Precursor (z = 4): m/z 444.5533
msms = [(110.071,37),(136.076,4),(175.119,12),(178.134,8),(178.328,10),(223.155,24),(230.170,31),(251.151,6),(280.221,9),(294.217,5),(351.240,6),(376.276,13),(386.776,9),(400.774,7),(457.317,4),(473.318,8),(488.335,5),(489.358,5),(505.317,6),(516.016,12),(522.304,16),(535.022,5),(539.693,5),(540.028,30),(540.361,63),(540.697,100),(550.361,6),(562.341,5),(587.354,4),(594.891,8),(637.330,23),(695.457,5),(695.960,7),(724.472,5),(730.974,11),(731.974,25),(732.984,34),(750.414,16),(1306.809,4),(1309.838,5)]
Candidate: [+229.1629]-GGK[+229.1629]VIK[+229.1629]EK[+229.1629]
Confidence: 85%
Mass error: -0.6 ppm
Intensity explained: 12%
Backbone bonds with an ion: 5 of 7
Species: Homo sapiens
Precursor neutral mass: 1774.184 Da
Assignments: tag ion = 230.170; b3^2+ = 351.240; y1 = 376.276; b4^2+ = 400.774; b5^2+ = 457.317; y4^2+ = 488.335; y2 = 505.317

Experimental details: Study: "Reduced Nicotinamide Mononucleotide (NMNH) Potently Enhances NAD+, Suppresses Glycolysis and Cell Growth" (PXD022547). The biological material was derived from Homo sapiens. Sample conditions: material: cultured cells. Cleavage enzyme: trypsin. The instrument was Orbitrap Fusion Lumos, and the fragmentation method was HCD.